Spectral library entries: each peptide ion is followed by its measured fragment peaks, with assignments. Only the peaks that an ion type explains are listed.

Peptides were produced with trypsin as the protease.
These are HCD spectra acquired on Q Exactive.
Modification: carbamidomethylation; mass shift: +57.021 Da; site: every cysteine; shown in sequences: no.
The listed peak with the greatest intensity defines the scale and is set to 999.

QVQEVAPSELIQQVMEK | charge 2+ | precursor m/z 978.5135
<pre>
143.118,83 [int(VA-CO)]
147.113,101 [y1]
169.097,97 [int(AP)]
171.113,61 [int(VA)]
199.181,100 [int(LI-CO)]
200.140,167 [a2]
211.108,66 [b2-NH3]
227.176,63 [int(LI)]
228.135,216 [b2]
242.150,82 [int(IQ)]
258.109,250 [int(QE)]
258.145,87 [y2-H2O]
268.166,89 [int(VAP)]
338.182,68 [b3-H2O]
339.167,286 [b3-NH3]
356.193,148 [b3]
357.177,244 [int(VQE)]
407.197,99 [y3]
428.213,75 [int(QEVA)]
467.223,124 [b4-H2O]
468.208,374 [b4-NH3]
485.237,280 [b4]
506.267,60 [y4]
566.296,115 [b5-H2O]
567.281,180 [b5-NH3]
584.306,193 [b5]
634.329,76 [y5]
637.334,116 [b6-H2O]
638.320,110 [b6-NH3]
651.343,67 [y11^2]
655.342,127 [b6]
686.857,59 [y12^2]
762.384,133 [y6]
856.441,67 [y15-NH3^2]
875.469,81 [y7]
905.472,161 [y16-H2O^2]
969.505,255 [p-H2O^2]
988.555,60 [y8]
1204.631,147 [y10]
1301.679,999 [y11]
1372.714,622 [y12]
1471.777,149 [y13]
1600.836,93 [y14]
</pre>
Posterior probability: 0.99

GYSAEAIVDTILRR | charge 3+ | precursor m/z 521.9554
<pre>
131.082,45 [int(SA-CO)]
136.076,422 [Y immonium]
141.066,12 [int(SA-H2O)]
159.077,46 [int(SA)]
175.119,75 [y1]
193.097,616 [a2]
201.087,27 [int(AE)]
221.092,134 [b2]
270.109,17 [int(SAE-H2O)]
272.124,10 [int(AEA)]
288.119,25 [int(SAE)]
290.114,60 [b3-H2O]
308.124,41 [b3]
329.722,135 [y5^2]
359.156,47 [int(SAEA)]
361.153,29 [b4-H2O]
387.235,15 [y6^2]
436.769,55 [y7^2]
493.312,72 [y8^2]
515.952,43 [p-H2O^3]
528.831,256 [y9^2]
584.346,41 [y10-H2O^2]
593.352,280 [y10^2]
628.870,271 [y11^2]
658.437,65 [y5]
663.381,43 [y12-H2O^2]
672.386,999 [y12^2]
756.436,25 [y6-NH3]
773.467,14 [y6]
855.504,36 [y7-NH3]
872.536,14 [y7]
968.585,11 [y8-NH3]
</pre>
Posterior probability: 0.99